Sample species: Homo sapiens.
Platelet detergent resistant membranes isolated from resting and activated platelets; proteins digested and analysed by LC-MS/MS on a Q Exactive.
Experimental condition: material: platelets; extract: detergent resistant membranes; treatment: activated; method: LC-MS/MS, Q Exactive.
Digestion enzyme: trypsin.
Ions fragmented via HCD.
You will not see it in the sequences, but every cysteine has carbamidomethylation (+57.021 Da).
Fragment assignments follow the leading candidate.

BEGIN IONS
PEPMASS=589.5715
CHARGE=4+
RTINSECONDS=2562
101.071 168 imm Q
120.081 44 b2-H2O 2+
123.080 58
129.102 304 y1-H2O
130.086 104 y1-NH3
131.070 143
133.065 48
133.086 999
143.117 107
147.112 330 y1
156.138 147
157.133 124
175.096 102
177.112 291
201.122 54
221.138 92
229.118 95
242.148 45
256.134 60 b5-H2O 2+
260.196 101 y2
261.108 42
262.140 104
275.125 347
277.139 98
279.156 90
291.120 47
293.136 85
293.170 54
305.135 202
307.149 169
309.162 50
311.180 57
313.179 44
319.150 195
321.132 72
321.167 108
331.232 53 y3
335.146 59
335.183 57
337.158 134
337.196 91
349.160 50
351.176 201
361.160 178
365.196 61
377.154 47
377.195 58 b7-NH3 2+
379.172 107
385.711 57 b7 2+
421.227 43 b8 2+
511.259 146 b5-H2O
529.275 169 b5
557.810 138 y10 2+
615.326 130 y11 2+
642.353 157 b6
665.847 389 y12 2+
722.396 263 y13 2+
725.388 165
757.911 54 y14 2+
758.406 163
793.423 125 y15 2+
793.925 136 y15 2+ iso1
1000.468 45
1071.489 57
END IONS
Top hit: KQNASLQAAITDAEQRGELALK
Match probability: 0.99
Formula: C99H171N31O35
Precursor error: +0.6 ppm
Share of listed intensity explained: 36%
Taxon: Homo sapiens